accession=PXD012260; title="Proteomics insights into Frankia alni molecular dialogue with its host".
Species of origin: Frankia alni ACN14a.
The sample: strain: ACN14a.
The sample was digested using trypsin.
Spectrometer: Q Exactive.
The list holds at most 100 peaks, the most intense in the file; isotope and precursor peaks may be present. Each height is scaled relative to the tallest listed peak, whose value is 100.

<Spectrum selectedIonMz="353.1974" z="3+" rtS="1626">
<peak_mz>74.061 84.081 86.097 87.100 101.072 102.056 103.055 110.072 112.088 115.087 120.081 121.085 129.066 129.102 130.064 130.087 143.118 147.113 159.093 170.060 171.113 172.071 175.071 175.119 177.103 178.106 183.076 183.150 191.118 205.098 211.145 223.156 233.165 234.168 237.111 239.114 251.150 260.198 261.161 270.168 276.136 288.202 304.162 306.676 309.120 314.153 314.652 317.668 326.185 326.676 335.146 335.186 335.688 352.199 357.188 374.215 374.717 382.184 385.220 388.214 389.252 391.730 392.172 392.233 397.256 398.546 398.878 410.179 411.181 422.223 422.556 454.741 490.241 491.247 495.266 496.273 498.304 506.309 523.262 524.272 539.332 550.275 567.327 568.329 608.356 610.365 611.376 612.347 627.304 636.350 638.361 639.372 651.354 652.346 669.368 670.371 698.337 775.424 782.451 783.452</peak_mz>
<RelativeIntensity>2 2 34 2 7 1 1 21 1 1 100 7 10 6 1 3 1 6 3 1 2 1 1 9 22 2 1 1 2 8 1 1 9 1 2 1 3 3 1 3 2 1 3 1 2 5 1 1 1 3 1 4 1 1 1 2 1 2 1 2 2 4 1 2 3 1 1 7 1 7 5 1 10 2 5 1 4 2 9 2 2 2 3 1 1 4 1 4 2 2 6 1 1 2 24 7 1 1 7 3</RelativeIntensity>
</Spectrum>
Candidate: AGFLGNTHIK (secure, 99%)
Modifications: none; Formula: C48H76N14O13; Monoisotopic mass: 1056.5716 Da; Bonds covered: 8 of 9; Taxon: Frankia alni; Measured neutral mass: 1056.570 Da; Residues the ladder does not order: A1-G2
Marked peaks: 120.081 imm F, 86.097 imm L/I, 669.368 y6+, 177.103 internal-GF-CO, 110.072 imm H, 129.066 b2+, 233.165 internal-FL-CO, 205.098 internal-GF, 670.371 y6+ M+1, 101.072 a2+, 782.451 y7+, 121.085 imm F M+1, 410.179 internal-GNTH, 129.102 y1-H2O+, 147.113 y1+, 498.304 y4+, 391.730 y7++, 612.347 y5+, 335.186 y6++, 260.198 y2+, 397.256 y3+, 783.452 y7+ M+1, 326.676 y6-NH3++, 130.087 y1-NH3+, 251.150 internal-HI, 392.233 y7++ M+1, 276.136 b3+, 171.113 internal-LG, 84.081 imm K-NH3, 178.106 internal-GF-CO M+1, 87.100 imm L/I M+1, 74.061 y1++, 652.346 y6-NH3+, 335.688 y6++ M+1, 651.354 y6-H2O+, 261.161 internal-FL, 352.199 internal-THI, 239.114 internal-TH, 172.071 internal-GN, 223.156 internal-HI-CO, 306.676 y5++, 411.181 internal-GNTH M+1, 234.168 internal-FL-CO M+1, 326.185 y6-H2O++, 143.118 internal-LG-CO